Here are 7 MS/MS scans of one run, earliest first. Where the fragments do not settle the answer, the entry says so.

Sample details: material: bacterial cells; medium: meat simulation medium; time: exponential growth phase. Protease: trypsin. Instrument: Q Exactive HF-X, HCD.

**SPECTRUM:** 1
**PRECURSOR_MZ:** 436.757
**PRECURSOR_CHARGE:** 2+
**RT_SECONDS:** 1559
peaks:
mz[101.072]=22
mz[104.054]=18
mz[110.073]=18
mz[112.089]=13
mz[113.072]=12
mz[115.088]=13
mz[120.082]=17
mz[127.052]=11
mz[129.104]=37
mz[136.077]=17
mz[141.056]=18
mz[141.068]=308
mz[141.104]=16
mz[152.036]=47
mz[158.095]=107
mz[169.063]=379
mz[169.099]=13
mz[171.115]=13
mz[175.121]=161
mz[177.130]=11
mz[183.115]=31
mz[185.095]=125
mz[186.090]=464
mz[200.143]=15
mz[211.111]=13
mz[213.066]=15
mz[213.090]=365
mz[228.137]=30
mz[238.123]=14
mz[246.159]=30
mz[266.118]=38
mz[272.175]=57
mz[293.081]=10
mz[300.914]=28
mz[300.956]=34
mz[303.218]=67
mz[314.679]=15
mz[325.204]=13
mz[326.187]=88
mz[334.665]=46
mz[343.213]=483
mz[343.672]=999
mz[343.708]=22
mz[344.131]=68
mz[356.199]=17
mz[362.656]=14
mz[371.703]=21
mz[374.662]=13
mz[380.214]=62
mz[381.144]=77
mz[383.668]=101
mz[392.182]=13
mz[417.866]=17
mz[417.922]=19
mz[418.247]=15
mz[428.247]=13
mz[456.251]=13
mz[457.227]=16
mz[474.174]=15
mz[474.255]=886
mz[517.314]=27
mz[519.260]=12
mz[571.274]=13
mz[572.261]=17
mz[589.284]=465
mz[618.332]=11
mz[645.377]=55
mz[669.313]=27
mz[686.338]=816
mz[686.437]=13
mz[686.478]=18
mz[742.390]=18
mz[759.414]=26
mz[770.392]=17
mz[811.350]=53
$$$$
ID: LNQVDKR
Estimated probability: 85%
Competing matches: -
Explained intensity: 10%
Assignments:
mz,ion
175.121,y1
158.095,y1-NH3
303.218,y2
380.214,y6²⁺
645.377,y5
228.137,b2
517.314,y4
759.414,y6
101.072,Imm-Q
371.703,y6-NH3²⁺
742.390,y6-NH3
356.199,b3
200.143,a2
314.679,y5-NH3²⁺
418.247,y3
428.247,prec-NH3²⁺
211.111,b2-NH3
112.089,Imm-R-NH3

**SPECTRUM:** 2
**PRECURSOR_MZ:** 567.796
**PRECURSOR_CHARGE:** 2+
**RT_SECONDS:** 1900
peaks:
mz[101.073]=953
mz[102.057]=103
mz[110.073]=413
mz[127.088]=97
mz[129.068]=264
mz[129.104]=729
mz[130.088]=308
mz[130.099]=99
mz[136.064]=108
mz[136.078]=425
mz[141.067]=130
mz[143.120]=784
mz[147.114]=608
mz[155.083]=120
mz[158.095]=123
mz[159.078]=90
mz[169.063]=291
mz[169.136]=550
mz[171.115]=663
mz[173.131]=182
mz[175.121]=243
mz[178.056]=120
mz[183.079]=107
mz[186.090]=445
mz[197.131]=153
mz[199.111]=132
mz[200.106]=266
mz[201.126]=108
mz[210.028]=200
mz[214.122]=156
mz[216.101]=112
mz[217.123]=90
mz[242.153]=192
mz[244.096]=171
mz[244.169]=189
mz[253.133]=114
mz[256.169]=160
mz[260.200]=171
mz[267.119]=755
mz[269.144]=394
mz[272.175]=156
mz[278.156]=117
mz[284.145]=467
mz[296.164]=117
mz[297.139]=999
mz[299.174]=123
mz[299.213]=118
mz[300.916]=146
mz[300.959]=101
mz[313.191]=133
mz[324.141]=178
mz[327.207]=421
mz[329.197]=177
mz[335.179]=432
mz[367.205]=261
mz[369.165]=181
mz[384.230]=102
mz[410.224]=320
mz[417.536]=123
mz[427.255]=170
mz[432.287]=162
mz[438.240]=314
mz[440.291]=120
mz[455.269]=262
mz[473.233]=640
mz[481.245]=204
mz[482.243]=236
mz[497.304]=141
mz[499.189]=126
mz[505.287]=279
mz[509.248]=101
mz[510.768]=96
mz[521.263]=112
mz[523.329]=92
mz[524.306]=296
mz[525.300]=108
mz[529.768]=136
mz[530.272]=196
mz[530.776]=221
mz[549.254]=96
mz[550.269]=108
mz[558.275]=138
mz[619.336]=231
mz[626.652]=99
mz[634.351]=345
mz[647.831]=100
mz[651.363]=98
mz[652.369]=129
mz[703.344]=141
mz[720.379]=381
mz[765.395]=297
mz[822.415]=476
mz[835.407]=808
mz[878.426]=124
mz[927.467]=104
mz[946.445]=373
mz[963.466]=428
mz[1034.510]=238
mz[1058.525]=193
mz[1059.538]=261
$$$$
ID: VAQDTNGLGMK at M+1
Estimated probability: 99%
Competing matches: -
Explained intensity: 33%
Species: Leuconostoc gasicomitatum
Assignments:
mz,ion
101.073,Imm-Q
835.407,y8
143.120,a2
129.104,y1-H2O
171.115,b2
473.233,y9-H2O²⁺
147.114,y1
335.179,y3
963.466,y9
720.379,y7
946.445,y9-NH3
130.088,y1-NH3
505.287,y5
1034.510,y10
619.336,y6
299.174,b3
278.156,y2
509.248,y10-NH3²⁺

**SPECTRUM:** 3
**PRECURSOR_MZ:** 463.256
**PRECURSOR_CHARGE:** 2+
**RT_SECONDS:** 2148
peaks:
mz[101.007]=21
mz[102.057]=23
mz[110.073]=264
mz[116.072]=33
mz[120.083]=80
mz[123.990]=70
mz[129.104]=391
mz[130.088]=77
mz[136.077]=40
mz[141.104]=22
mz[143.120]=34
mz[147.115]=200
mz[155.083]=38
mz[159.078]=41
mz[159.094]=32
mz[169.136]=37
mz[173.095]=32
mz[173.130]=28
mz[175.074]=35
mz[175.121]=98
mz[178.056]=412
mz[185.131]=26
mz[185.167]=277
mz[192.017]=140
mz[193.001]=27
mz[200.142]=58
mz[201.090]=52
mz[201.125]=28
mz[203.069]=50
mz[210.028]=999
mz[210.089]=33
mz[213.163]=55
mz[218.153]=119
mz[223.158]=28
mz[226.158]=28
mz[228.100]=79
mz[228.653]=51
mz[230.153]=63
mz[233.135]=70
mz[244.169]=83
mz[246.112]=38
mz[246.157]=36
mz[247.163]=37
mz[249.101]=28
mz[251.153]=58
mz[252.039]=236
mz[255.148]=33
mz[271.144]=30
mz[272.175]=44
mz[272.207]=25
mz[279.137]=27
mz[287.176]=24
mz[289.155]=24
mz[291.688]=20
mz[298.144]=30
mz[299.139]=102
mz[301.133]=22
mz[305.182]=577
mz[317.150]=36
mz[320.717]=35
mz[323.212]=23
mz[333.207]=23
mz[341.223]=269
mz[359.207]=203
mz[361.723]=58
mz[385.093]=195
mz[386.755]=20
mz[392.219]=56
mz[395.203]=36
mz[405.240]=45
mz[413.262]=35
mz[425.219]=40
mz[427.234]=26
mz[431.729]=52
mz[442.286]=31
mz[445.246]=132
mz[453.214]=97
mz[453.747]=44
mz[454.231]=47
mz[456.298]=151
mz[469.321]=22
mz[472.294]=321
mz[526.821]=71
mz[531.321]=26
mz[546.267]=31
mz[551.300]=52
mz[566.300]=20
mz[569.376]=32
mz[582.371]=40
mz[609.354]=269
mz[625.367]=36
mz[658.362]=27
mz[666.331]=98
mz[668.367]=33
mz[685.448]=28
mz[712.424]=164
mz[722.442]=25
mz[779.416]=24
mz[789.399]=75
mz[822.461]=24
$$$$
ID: DSIHLSPR at M+1
Estimated probability: 99%
Competing matches: -
Explained intensity: 26%
Assignments:
mz,ion
305.182,y5²⁺
472.294,y4
609.354,y5
110.073,Imm-H
359.207,y3
175.121,y1
453.214,b4
361.723,y6²⁺
203.069,b2
405.240,y7²⁺
453.747,prec-H2O²⁺
272.175,y2
425.219,a4
175.074,a2
255.148,y2-NH3
298.144,b3-H2O
722.442,y6
566.300,b5

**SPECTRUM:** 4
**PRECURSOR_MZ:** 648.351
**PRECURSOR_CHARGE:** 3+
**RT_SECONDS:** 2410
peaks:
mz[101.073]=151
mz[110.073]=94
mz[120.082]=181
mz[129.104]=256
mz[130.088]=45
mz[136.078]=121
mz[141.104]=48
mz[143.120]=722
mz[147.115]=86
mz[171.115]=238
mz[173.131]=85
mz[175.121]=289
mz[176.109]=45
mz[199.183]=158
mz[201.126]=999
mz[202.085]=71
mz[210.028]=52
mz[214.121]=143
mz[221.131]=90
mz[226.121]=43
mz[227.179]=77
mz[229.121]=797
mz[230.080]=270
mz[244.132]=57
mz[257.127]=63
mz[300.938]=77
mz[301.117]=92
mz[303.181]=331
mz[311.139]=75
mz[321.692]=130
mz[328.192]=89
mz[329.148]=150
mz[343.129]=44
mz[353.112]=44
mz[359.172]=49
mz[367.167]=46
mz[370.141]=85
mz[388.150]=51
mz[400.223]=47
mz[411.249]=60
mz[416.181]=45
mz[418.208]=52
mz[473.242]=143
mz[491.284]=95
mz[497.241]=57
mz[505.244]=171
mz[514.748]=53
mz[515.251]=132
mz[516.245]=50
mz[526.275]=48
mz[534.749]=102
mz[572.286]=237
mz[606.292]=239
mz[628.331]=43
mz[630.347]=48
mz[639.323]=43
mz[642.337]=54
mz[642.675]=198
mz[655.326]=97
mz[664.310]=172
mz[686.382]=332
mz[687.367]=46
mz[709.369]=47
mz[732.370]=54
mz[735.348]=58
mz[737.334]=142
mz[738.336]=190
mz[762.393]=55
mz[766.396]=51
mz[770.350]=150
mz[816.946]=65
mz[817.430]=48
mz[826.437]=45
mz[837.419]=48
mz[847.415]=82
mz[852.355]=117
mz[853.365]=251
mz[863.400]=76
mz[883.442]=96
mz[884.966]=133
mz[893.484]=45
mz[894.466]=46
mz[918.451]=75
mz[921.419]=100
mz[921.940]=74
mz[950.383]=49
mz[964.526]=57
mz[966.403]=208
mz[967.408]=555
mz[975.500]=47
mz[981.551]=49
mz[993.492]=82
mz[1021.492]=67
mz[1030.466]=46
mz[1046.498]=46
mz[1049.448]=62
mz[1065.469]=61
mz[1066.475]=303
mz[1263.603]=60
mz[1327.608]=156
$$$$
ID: RVGGSN[Deamidated]YQVPIEVRPDR
Estimated probability: 70%
Competing matches: -
Assignments:
mz,ion
686.382,y11²⁺
175.121,y1
572.286,b6
642.675,prec-NH3³⁺
120.082,b2-NH3²⁺
101.073,Imm-Q
884.966,b16²⁺
321.692,y5²⁺
136.078,Imm-Y
491.284,y8²⁺
735.348,b7
964.526,y8-NH3
359.172,b7-H2O²⁺
981.551,y8
526.275,y4-NH3

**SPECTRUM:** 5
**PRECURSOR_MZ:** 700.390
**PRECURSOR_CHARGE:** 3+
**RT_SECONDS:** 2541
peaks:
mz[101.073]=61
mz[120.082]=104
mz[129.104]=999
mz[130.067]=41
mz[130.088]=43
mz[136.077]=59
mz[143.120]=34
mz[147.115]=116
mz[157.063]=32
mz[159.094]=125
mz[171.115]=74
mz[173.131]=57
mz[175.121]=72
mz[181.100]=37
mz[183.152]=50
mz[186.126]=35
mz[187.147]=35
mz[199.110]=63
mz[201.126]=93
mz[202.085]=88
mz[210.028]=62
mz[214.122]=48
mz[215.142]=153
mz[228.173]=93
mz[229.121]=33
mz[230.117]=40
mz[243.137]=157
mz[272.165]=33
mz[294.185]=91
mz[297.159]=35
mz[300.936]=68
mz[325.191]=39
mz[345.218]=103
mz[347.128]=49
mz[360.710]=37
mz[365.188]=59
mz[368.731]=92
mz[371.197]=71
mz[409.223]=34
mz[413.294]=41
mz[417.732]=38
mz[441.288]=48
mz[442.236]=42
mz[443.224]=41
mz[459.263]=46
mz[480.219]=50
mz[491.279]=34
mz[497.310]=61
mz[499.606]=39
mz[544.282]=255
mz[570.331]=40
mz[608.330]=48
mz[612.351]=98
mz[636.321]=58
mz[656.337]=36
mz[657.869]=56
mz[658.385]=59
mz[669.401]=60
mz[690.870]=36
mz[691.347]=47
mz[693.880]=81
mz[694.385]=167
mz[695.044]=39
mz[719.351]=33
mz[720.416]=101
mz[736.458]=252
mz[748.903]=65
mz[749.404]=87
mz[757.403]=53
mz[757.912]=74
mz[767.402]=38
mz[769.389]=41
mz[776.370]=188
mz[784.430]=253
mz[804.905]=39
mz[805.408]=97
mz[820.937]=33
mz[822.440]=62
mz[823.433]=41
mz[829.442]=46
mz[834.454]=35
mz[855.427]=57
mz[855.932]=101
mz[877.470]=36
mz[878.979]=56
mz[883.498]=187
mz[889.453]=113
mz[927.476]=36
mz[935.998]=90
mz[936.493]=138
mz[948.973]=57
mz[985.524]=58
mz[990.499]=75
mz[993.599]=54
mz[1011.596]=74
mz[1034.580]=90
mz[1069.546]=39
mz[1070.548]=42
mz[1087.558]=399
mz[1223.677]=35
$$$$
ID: KVNVEVDVKPTLGMENPTK at M+1
Estimated probability: 99%
Competing matches: -
Explained intensity: 50%
Assignments:
mz,ion
129.104,y1-H2O
1087.558,y10
544.282,y10²⁺
784.430,b7
776.370,y7
883.498,b8
694.385,prec-NH3³⁺
936.493,y17²⁺+i
147.115,y1
889.453,y8
345.218,y3
228.173,b2
935.998,y17²⁺
990.499,y9
1011.596,b9
669.401,b6
985.524,y18²⁺
657.869,y12²⁺
878.979,y16²⁺
608.330,y11²⁺
441.288,b4
829.442,y15²⁺
459.263,y4
130.088,y1-NH3
442.236,y4-NH3
1070.548,y10-H2O+i
413.294,a4
570.331,b5
325.191,b3-NH3
1069.546,y10-H2O
767.402,b7-NH3
927.476,y17-NH3²⁺
877.470,b16²⁺
272.165,internal-TLG
719.351,y6

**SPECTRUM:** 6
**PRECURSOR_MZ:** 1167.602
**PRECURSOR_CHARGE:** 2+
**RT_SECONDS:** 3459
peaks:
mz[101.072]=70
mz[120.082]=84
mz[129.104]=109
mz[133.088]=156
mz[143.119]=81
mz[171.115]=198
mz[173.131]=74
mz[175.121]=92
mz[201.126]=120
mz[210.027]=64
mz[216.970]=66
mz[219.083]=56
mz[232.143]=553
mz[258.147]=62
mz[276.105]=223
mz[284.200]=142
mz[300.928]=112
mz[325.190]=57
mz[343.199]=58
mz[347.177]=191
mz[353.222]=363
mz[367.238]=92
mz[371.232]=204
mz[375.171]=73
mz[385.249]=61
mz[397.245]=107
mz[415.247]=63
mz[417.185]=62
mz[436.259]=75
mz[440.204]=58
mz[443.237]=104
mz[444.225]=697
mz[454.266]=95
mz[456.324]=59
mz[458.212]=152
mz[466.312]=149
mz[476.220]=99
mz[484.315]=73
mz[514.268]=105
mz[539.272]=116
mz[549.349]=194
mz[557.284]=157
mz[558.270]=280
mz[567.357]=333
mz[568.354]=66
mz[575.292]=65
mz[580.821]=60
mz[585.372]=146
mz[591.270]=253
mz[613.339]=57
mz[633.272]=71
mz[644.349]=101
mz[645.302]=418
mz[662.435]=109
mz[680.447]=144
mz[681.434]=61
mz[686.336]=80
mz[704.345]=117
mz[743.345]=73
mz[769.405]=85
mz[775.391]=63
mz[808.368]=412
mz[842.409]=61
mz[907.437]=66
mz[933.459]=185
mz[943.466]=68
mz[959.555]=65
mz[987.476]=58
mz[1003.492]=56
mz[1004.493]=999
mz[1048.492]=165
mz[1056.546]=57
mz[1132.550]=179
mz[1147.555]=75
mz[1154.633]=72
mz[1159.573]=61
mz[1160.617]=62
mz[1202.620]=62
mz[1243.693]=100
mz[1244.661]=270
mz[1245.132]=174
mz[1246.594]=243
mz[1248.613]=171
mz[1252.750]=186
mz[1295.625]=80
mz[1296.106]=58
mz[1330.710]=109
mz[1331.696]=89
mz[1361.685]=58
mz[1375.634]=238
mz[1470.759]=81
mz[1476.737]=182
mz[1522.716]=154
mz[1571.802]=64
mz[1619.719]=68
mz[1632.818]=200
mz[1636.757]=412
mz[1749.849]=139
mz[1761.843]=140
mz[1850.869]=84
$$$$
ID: AVLSLTINFENQPVYSNPN[Deamidated]GR
Estimated probability: 99%
Competing matches: -
Explained intensity: 54%
Species: Leuconostoc gelidum
Assignments:
mz,ion
1004.493,y9
444.225,y4
232.143,y2
645.302,y6
808.368,y7
1636.757,y14
353.222,b4-H2O
567.357,b6-H2O
558.270,y5
1246.594,y11
1375.634,y12
371.232,b4
171.115,b2
347.177,y3
1132.550,y10
1522.716,y13
466.312,b5-H2O
585.372,b6
680.447,b7-H2O
284.200,b3
1749.849,y15
201.126,internal-LS
1330.710,b12
175.121,y1
120.082,Imm-F
1850.869,y16
143.119,a2
173.131,internal-LS-CO
484.315,b5
101.072,Imm-Q
1619.719,y14-NH3
907.437,y8
959.555,b9
456.324,a5
987.476,y9-NH3
325.190,internal-QPV

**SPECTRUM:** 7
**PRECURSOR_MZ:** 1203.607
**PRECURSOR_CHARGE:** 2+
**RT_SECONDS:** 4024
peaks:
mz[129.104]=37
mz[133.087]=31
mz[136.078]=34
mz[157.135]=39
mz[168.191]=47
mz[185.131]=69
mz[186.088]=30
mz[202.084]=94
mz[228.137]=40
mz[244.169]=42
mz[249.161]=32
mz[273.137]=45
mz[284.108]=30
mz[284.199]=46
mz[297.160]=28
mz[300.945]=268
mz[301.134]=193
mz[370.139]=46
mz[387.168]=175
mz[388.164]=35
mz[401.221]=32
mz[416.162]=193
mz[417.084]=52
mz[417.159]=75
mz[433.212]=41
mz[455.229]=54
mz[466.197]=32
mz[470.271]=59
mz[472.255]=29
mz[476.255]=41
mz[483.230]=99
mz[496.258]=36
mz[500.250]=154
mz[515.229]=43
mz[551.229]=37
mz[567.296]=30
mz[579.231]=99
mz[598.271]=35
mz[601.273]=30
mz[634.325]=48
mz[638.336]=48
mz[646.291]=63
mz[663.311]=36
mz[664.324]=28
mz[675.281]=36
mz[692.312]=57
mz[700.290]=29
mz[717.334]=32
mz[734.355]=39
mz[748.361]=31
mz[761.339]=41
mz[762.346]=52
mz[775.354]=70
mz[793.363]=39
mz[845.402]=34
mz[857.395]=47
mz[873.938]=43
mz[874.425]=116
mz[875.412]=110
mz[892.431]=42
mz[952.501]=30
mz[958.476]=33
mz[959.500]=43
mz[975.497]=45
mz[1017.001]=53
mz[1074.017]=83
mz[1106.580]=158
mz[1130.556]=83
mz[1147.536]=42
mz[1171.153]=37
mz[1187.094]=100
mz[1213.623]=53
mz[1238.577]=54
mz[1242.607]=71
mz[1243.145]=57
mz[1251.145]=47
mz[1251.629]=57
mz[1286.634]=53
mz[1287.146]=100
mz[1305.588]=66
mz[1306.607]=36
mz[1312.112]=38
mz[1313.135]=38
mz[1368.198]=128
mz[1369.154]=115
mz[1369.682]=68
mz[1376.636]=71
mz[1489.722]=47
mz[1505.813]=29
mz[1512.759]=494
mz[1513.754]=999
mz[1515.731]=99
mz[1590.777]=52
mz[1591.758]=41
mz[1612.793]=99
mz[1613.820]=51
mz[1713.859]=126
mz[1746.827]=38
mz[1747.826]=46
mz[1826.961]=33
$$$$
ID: NWDYLTVPSDYVAEIAASAYR at M+2
Estimated probability: 90%
Competing matches: -
Explained intensity: 37%
Assignments:
mz,ion
1513.754,y14+i
1512.759,y14
301.134,b2
416.162,b3
874.425,b7-H2O
875.412,b7-NH3
579.231,b4
775.354,b6-H2O
692.312,b5
638.336,y6
273.137,a2
892.431,b7
793.363,b6
551.229,a4
496.258,y4
675.281,b5-NH3
388.164,a3
136.078,Imm-Y
748.361,y14-NH3²⁺
567.296,y5
284.108,b2-NH3